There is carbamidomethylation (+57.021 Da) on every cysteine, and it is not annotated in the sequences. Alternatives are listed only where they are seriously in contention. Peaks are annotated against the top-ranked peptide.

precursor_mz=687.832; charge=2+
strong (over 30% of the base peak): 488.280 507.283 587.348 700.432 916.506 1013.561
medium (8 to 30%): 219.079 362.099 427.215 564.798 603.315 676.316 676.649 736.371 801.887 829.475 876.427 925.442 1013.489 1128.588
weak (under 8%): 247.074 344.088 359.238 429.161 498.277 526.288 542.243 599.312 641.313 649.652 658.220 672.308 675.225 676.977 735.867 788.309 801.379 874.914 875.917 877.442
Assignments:
y3 359.238
y4 488.280
y5 587.348
y6 700.432
y7 829.475
y8 916.506
y9 1013.561
y9 2+ 507.283
y10 1128.588
y10 2+ 564.798
b2 247.074
b3 362.099
b6 675.225
b7 788.309
y9-H2O 2+ 498.277
b3-H2O 344.088
a2 219.079
PSEL internal 427.215
DPSE internal 429.161
PSELV internal 526.288
Top candidate: DMDPSELVEALR 99%
PTMs: none
Molecular formula: C57H95N15O22S
Explained intensity: 79%
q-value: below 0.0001
Source protein: Potassium-transporting ATPase alpha chain 1 (ATP4A, P20648)
Protein positions: 683-694
Protein's organism: Homo sapiens

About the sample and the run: Sampled organism(s): Homo sapiens. Conditions of this sample: material: esophagogastric junction tissue. Peptides were generated by digestion with trypsin. Measurements were performed with autoflex as the instrument.